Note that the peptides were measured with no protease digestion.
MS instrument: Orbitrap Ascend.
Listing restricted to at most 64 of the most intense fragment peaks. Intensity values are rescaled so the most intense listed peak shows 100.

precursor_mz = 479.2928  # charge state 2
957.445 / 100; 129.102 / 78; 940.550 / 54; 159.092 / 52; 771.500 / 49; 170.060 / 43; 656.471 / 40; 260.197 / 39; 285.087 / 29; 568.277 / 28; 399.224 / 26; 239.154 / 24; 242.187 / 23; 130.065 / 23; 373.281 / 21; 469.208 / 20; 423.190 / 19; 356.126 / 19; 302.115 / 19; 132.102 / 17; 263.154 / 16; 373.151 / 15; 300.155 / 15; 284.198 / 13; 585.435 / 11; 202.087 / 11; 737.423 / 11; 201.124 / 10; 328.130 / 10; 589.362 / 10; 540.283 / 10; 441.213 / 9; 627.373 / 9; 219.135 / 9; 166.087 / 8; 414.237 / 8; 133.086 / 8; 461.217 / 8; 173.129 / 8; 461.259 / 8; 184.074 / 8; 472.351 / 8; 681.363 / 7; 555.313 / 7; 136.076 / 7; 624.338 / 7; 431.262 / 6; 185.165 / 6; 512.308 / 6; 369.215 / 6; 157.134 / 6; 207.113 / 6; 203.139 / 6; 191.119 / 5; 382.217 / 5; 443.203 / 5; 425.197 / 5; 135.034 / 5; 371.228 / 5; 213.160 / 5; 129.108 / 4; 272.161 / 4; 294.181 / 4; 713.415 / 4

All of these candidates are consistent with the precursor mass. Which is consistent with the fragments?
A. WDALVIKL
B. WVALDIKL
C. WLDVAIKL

Option A, WDALVIKL. b and y ion matches: 9 for A, 4 for B and 4 for C.

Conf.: almost certain
Ion assignments: 132.102: y1, 159.092: imm. W, 242.187: y2-H2O, 260.197: y2, 284.198: ALV internal, 300.155: DAL internal, 302.115: b2, 373.151: b3, 373.281: y3, 399.224: DALV internal, 472.351: y4, 585.435: y5, 656.471: y6, 771.500: y7